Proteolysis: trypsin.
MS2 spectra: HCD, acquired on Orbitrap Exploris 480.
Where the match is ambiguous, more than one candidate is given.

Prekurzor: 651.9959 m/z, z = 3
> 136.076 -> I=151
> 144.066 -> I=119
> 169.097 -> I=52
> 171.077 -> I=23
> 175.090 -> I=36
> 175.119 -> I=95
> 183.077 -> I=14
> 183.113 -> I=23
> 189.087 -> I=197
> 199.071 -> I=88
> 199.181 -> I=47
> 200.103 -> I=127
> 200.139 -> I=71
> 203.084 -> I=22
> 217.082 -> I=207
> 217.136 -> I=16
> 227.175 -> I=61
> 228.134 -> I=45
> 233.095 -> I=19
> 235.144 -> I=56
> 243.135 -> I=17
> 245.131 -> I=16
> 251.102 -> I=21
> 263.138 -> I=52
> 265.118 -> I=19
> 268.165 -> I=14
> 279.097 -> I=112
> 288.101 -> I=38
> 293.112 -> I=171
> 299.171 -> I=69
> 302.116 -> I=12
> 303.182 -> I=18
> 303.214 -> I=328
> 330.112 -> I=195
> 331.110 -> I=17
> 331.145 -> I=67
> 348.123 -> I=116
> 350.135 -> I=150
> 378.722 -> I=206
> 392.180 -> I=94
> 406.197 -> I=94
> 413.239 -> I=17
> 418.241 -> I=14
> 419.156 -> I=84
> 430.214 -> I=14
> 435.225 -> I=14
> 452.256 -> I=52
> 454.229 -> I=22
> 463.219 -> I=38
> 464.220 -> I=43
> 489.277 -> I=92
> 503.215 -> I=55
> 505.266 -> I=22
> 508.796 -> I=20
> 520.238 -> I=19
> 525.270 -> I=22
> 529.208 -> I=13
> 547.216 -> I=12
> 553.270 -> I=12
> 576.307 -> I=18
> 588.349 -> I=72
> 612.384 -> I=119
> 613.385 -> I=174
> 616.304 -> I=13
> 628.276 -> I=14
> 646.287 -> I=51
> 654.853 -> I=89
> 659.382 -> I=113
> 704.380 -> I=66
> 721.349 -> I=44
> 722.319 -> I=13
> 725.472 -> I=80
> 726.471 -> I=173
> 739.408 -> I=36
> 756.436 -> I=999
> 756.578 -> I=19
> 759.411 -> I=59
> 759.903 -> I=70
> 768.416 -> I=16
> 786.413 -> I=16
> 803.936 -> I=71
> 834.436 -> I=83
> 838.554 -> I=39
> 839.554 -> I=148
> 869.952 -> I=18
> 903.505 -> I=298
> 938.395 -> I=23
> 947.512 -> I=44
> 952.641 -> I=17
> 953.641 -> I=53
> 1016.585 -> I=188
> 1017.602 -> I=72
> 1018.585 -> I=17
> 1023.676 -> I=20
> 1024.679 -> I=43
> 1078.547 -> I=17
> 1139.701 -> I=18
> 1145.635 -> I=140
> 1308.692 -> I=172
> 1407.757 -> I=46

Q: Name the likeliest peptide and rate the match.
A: DTMAQVYELFPAVADKR [almost certain, 99%]

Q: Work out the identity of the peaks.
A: y1 (175.119) | y2 (303.214) | y3 (418.241) | y4 (489.277) | y5 (588.349) | y6 (659.382) | y7 (756.436) | y7²⁺ (378.722) | y8 (903.505) | y8²⁺ (452.256) | y9 (1016.585) | y9²⁺ (508.796) | y10 (1145.635) | y11 (1308.692) | y11²⁺ (654.853) | y12 (1407.757) | y12²⁺ (704.380) | y13²⁺ (768.416) | y14²⁺ (803.936) | b2 (217.082) | b3 (348.123) | b4 (419.156) | b5 (547.216) | b6 (646.287) | b8 (938.395) | y7-NH3 (739.408) | y13-H2O²⁺ (759.411) | y13-NH3²⁺ (759.903) | b2-H2O (199.071) | b3-H2O (330.112) | b5-H2O (529.208) | b6-H2O (628.276) | a2 (189.087) | int(PA) (169.097) | int(MA-CO) (175.090) | int(AQ) (200.103) | int(QV-CO) (200.139) | int(MA) (203.084) | int(QV) (228.134) | int(TM) (233.095) | int(VY-CO) (235.144) | int(EL) (243.135) | int(VY) (263.138) | int(YE-CO) (265.118) | int(PAV) (268.165) | int(YE) (293.112) | int(AQV) (299.171) | int(MAQ) (331.145) | int(VYE) (392.180) | int(YEL) (406.197) | int(MAQV) (430.214) | int(PAVAD) (454.229) | int(VYEL) (505.266) | int(QVYE) (520.238) | imm. Y (136.076)
Further peaks fit a co-eluting peptide: YDALILPIAGVR/2 at m/z 650.88, with b2 (279.097) | b3 (350.135) | b4 (463.219) | y6 (612.384) | y8 (838.554)